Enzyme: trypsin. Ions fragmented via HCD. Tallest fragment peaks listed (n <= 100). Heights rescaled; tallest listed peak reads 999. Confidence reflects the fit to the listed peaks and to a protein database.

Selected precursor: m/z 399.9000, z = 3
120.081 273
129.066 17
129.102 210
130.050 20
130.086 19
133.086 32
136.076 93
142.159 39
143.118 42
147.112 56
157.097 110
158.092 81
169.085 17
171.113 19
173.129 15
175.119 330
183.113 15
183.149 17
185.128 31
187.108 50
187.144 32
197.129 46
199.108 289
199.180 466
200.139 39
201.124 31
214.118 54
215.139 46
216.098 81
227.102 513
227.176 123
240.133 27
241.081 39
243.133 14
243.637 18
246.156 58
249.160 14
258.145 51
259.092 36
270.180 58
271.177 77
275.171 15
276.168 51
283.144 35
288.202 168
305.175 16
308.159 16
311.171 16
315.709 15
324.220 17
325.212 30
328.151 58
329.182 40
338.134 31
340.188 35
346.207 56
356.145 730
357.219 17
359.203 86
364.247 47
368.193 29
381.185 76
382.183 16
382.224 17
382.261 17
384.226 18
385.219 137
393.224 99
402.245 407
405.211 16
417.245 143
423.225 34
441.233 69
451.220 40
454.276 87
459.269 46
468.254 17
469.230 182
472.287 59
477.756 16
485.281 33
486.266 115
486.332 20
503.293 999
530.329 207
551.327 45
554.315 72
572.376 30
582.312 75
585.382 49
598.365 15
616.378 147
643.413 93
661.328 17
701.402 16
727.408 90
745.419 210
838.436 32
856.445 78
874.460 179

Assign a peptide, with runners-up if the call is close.
ILPEEITNLR, strong, 90%

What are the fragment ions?
y1-NH3 at 158.09, y1 at 175.12, int(IT-CO) at 187.14, int(IT-H2O) at 197.13, int(PE-CO) at 199.11, a2 at 199.18, int(IT) at 215.14, int(TN) at 216.10, int(PE) at 227.10, b2 at 227.18, int(EE-H2O) at 241.08, int(EI) at 243.13, y4-NH3²⁺ at 243.64, int(EE) at 259.09, y2-NH3 at 271.18, y2 at 288.20, int(ITN-H2O) at 311.17, int(ITN) at 329.18, int(PEE-H2O) at 338.13, int(LPE) at 340.19, int(PEE) at 356.15, y3-NH3 at 385.22, y3 at 402.25, int(LPEE) at 469.23, y4-H2O at 485.28, y8²⁺ at 486.27, y4 at 503.29, a5 at 554.32, b5 at 582.31, y5-H2O at 598.37, y5 at 616.38, y6-H2O at 727.41, y6 at 745.42, y7-H2O at 856.45, y7 at 874.46